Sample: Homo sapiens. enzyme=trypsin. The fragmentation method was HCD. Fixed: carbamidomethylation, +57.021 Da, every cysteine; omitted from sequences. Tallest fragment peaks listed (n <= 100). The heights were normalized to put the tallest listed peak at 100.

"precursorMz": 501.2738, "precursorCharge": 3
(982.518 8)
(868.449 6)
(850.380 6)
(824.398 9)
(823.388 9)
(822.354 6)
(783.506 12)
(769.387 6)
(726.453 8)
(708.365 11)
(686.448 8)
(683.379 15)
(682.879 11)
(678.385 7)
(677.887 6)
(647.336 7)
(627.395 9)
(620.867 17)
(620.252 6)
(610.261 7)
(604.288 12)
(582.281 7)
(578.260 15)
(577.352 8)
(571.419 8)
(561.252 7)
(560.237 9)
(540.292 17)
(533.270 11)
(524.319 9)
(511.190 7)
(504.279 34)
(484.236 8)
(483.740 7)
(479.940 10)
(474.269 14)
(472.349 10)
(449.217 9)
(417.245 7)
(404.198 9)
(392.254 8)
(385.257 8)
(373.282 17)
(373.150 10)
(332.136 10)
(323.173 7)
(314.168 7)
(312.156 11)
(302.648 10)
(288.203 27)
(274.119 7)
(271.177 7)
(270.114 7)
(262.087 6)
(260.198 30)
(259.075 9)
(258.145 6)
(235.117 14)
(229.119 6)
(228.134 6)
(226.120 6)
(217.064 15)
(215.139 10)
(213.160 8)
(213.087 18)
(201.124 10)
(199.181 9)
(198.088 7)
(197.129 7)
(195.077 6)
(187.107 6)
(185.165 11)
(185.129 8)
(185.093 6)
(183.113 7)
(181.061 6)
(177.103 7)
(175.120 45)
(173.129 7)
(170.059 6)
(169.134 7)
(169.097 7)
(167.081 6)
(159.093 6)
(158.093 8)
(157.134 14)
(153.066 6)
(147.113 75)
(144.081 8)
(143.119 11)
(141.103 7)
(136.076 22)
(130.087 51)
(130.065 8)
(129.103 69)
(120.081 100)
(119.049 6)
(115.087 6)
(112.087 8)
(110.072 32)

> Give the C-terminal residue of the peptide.
K, that is, lysine.

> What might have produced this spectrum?
M[Oxidation]NSDRVPDVVLIK
Est. probability: 99%

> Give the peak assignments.
147.11 = y1 | 260.20 = y2 | 373.28 = y3 | 472.35 = y4 | 571.42 = y5 | 686.45 = y6 | 783.51 = y7 | 392.25 = y7(2+) | 577.35 = y10(2+) | 620.87 = y11(2+) | 677.89 = y12(2+) | 262.09 = b2 | 620.25 = b5 | 129.10 = y1-H2O | 130.09 = y1-NH3 | 198.09 = b2-CH4SO | 479.94 = parent-CH4SO(3+) | 312.16 = int. VPD | 112.09 = imm(R-NH3) | 678.39 = y12(2+)+i
Probable second peptide in the scan: HPDVEVDGFSELR (3+, m/z 500.58): 175.12 = y1 | 288.20 = y2 | 417.25 = y3 | 449.22 = b4 | 504.28 = y4 | 578.26 = b5 | 708.37 = y6